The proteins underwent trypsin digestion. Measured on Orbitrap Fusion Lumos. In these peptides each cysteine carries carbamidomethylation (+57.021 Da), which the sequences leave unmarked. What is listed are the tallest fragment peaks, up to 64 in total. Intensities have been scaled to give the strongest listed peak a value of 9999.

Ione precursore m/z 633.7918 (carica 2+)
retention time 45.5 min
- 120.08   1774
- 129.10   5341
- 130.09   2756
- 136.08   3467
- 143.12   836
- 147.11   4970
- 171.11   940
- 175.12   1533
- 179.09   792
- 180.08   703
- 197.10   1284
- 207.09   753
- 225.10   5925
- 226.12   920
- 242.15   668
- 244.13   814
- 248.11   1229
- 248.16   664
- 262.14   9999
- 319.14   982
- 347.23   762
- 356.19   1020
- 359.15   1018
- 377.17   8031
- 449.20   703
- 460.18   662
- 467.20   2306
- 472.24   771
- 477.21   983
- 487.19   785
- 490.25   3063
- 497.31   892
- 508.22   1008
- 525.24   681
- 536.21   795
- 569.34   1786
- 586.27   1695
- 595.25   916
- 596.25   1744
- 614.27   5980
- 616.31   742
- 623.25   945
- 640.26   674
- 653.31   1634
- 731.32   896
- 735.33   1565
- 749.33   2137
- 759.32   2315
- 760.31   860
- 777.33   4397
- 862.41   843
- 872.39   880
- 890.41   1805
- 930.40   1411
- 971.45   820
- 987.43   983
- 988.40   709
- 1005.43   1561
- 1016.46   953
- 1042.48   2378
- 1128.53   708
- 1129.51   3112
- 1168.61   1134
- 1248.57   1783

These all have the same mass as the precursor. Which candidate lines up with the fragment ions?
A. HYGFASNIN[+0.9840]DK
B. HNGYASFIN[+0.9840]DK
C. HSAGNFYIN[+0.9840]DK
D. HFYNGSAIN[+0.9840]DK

Answer: C
Matched b and y ions per candidate: 8 for A, 8 for B, 14 for C and 8 for D.

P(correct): 0.99
Fragment ions:
147.11 y1
262.14 y2
377.17 y3
490.25 y4
653.31 y5
971.45 y8
1042.48 y9
1129.51 y10
225.10 b2
467.20 b5
614.27 b6
777.33 b7
890.41 b8
1005.43 b9
129.10 y1-H2O
130.09 y1-NH3
244.13 y2-H2O
359.15 y3-H2O
472.24 y4-H2O
207.09 b2-H2O
596.25 b6-H2O
759.32 b7-H2O
987.43 b9-H2O
197.10 a2
586.27 a6
749.33 a7
319.14 int(GNF)
120.08 immonium F
136.08 immonium Y